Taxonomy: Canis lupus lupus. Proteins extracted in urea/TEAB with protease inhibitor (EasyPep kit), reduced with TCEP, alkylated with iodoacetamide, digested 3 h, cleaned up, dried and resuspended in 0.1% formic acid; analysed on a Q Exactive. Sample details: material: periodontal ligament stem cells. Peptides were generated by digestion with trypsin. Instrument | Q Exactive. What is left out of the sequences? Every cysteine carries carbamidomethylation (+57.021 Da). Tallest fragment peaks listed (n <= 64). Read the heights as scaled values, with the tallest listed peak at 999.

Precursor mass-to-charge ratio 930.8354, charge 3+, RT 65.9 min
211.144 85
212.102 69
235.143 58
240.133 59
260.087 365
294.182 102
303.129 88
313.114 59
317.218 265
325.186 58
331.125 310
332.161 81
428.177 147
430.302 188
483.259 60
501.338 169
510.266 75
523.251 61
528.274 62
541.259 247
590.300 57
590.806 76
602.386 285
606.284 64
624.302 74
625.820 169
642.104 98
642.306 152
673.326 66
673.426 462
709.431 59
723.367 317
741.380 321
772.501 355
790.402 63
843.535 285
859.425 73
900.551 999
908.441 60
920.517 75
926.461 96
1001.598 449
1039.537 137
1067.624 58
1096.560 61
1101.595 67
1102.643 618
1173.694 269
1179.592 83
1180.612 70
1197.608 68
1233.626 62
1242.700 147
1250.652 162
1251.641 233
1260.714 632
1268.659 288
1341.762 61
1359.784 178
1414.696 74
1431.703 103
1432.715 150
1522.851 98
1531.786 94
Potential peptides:
1. SGDAPITVGQLGTAYVSATTGAVATALGLK: 0.99
Mods: none
Formula: C122H204N32O42
Bond coverage: 24 of 29
Source protein: Sidoreflexin (SFXN3, A0A8C0NGZ0)
Taxon: Canis lupus
Neutral mass: 2789.484 Da
Residues whose order the peaks leave open: S1-D3, G9-Q10, G28-K30
Peaks accounted for: 211.144 (internal-PI) | 260.087 (b3) | 303.129 (a4) | 313.114 (b4-18) | 317.218 (y3) | 331.125 (b4) | 428.177 (b5) | 430.302 (y4) | 501.338 (y5) | 523.251 (b6-18) | 541.259 (b6) | 602.386 (y6) | 624.302 (b7-18) | 642.306 (b7) | 673.426 (y7) | 723.367 (b8-18) | 741.380 (b8) | 772.501 (y8) | 843.535 (y9) | 900.551 (y10) | 908.441 (b10-18) | 926.461 (b10) | 1001.598 (y11) | 1039.537 (b11) | 1096.560 (b12) | 1102.643 (y12) | 1173.694 (y13) | 1179.592 (b13-18) | 1197.608 (b13) | 1242.700 (y14-18) | 1250.652 (b14-18) | 1260.714 (y14) | 1268.659 (b14) | 1341.762 (y15-18) | 1359.784 (y15) | 1414.696 (b15-17) | 1431.703 (b15) | 1432.715 (b15 iso1) | 1522.851 (y16)